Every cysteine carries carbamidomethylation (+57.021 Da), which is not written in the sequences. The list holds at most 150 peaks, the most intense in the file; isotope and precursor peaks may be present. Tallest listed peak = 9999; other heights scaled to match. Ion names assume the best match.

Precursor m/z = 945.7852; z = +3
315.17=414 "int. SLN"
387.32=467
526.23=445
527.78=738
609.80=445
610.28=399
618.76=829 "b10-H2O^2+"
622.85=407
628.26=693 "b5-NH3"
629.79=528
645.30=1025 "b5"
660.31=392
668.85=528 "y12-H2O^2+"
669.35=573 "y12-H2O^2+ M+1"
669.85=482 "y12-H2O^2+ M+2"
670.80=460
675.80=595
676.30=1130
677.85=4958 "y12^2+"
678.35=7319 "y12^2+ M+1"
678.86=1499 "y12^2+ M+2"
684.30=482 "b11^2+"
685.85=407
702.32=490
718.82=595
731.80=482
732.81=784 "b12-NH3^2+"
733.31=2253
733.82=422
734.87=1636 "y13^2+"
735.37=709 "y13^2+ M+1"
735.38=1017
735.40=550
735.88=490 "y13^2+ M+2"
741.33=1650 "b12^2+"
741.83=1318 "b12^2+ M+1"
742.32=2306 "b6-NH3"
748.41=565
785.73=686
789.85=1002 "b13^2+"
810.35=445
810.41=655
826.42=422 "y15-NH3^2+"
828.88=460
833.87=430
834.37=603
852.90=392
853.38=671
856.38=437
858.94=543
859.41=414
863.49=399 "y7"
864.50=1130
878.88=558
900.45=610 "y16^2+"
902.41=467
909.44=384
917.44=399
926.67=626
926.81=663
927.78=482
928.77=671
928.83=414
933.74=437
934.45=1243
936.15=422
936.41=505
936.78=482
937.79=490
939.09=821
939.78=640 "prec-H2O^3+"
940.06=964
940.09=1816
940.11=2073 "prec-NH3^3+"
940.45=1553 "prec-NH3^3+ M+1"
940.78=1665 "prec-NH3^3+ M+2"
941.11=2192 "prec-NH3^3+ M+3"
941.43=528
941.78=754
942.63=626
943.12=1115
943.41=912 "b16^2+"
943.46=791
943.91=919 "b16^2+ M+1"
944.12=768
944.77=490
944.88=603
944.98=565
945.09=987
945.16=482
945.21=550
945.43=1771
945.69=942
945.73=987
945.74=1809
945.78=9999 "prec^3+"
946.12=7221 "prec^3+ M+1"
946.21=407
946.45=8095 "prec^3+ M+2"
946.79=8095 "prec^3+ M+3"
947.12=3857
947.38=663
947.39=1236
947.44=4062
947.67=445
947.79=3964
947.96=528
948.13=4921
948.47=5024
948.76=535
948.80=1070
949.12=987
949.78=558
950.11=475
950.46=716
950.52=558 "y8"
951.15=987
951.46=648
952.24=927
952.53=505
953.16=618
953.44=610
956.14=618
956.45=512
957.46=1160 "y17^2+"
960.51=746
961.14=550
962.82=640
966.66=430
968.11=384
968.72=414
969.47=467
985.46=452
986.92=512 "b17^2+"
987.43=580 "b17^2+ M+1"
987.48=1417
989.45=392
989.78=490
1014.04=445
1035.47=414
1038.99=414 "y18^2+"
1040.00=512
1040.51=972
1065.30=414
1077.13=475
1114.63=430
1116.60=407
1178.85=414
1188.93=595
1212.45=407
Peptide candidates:
1. SNKWENYNMSLNPGSYSTLDFVIR (prob. 90%)
Mods: none; Calculated mass: 2834.3334 Da; Bond coverage: 9 of 23; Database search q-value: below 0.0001; Order not shown by the fragments: S1-E5, M9-L11, G14-Y16, T18-R24

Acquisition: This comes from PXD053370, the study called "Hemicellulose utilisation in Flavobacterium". Sample origin: Flavobacterium sp. F52. Recorded for this sample: strain: DSM2064 (UW101); material: whole cells; medium: minimal A medium with xyloglucan. The proteins were cleaved with trypsin. The peptides were measured on Orbitrap Fusion.